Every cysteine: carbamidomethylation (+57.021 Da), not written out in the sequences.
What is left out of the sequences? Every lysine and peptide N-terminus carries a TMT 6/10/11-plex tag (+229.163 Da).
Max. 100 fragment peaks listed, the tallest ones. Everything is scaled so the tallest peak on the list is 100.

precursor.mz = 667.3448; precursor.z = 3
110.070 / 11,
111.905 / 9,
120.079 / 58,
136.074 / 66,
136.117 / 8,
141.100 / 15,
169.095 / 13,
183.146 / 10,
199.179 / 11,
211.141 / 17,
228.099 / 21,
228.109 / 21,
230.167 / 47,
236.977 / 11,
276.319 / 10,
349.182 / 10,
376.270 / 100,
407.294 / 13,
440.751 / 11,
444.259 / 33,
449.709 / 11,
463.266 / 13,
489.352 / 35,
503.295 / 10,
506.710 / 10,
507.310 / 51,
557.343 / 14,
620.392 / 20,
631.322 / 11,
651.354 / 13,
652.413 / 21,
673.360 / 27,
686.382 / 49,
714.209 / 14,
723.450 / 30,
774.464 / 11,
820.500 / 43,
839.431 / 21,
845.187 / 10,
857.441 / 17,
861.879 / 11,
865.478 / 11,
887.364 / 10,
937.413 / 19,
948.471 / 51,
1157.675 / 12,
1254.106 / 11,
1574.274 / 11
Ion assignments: immonium F (120.079), immonium Y (136.074), internal-PL-CO (183.146), internal-PL (211.141), whole tag (230.167), y1 (376.270), b2 (444.259), y2 (507.310), b3 (557.343), y3 (620.392), b4 (686.382), y5 (774.464), b6 (948.471)
Peptide matches:
* VDIEFDYDGPLMK | 99%
Chemical formula: C86[13C]8H144N16[15N]2O27S | Monoisotopic mass: 1999.0378 Da | Mass error: -12.6 ppm | Intensity explained: 50% | Bonds covered: 8 of 12 | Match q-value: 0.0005 | Source protein: 4-aminobutyrate aminotransferase, mitochondrial (Abat, P61922) | Taxon: Mus musculus

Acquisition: The specimen is from Mus musculus. The sample: run type: fraction series; material: striatum; mixed conditions: vehicle + L-dopa and sitagliptin + L-dopa; fraction: fraction 09. Proteins were digested with trypsin. For these measurements the instrument was Orbitrap Exploris 240 and fragmentation was done by HCD.